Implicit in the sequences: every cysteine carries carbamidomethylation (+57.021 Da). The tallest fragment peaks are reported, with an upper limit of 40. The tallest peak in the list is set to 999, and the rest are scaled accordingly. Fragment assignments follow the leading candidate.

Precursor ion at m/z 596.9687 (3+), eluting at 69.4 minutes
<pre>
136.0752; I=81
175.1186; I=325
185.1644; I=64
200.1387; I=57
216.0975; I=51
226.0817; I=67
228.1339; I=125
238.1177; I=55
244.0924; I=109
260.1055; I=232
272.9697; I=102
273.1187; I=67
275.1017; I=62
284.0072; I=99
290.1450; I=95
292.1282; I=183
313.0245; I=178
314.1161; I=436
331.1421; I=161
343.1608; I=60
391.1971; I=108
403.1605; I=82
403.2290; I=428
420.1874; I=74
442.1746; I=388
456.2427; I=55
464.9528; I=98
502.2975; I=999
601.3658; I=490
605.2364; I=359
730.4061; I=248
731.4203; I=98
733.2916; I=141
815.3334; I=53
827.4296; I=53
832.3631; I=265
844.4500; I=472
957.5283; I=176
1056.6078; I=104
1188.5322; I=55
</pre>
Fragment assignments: [(175.12, "y1"), (290.15, "y2"), (403.23, "y3"), (502.30, "y4"), (601.37, "y5"), (730.41, "y6"), (844.45, "y7"), (957.53, "y8"), (1056.61, "y9"), (314.12, "b3"), (442.17, "b4"), (605.24, "b5"), (733.29, "b6"), (832.36, "b7"), (1188.53, "b10"), (273.12, "y2-NH3"), (827.43, "y7-NH3"), (815.33, "b7-NH3"), (200.14, "internal QV-CO"), (216.10, "internal NE-CO"), (226.08, "internal NE-H2O"), (228.13, "internal QV"), (244.09, "internal NE"), (260.11, "internal MQ"), (292.13, "internal QY"), (331.14, "internal AMQ"), (343.16, "internal NEV"), (391.20, "internal YQV"), (420.19, "internal QYQ"), (456.24, "internal VLNE"), (136.08, "immonium Y")]
Potential peptides:
- [-17.0265]-QAMQYQVLNEVVIDR, 99%
PTMs: cyclisation to pyroglutamate on the N-terminus; Calculated monoisotopic mass: 1787.8876 Da; Precursor mass error: -1.9 ppm; Bonds covered: 12 of 14; Organism: Homo sapiens; Neutral mass: 1787.884 Da; Order not shown by the fragments: Q1-M3

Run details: The analysed material came from Homo sapiens. Proteolytic enzyme: trypsin. Fragmentation technique: HCD.